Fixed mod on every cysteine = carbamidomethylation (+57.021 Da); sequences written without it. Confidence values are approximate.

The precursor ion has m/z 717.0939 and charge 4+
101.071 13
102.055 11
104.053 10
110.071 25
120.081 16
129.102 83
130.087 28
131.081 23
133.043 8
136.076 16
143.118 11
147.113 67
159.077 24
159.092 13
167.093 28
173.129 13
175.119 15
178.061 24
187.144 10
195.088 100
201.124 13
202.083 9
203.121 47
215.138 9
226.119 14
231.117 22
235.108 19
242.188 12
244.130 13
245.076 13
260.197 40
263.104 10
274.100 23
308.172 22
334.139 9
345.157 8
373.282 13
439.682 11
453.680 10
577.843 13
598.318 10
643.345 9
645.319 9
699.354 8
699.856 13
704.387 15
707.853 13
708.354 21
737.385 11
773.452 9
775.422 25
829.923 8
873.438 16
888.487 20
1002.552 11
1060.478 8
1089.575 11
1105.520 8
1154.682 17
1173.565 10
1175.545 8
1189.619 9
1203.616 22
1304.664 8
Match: GHIEDCGHWTQM(ox)DKPTEVNQILIK, highly likely, 90%
PTMs: oxidation on M12; Molecular formula: C123H193N35O40S2; Calculated monoisotopic mass: 2864.3585 Da; Precursor mass error: -4.2 ppm; Backbone bonds with an ion: 7 of 23; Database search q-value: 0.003; Source protein: Bifunctional epoxide hydrolase 2 (EPHX2, P34913); Protein positions: 517-540; Organism: Homo sapiens; Observed mass: 2864.346 Da; Residues whose order the peaks leave open: G1-H2, E4-H8, W9-K14, P15-I21
Peak identities: y1 +K 147.113, y2 +I 260.197, y3 +L 373.282, y3^2 187.144, y10 1154.682, y10^2 577.843, b2 +GH 195.088, b3 +I 308.172, b8^2 453.680, y1-18 129.102, y1-17 130.087, y2-18 242.188, a2 167.093, immonium Q 101.071, immonium E 102.055, immonium M 104.053, immonium H 110.071, immonium C(cam) 133.043, immonium W 159.092
Another precursor seems to contribute: MVNSNLASVEELK, 2+, precursor 717.37. Ions: b2 231.117, b3 345.157, y6 704.387, y7 775.422, y9 1002.552, y10 1089.575, y11 1203.616

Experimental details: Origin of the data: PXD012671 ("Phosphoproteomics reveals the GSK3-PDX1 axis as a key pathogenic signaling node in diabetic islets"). Organisms in this study: Homo sapiens and Mus musculus. The sample: material: pancreatic islets. Proteins were subjected to digestion with trypsin. MS2 spectra: HCD, acquired on Q Exactive.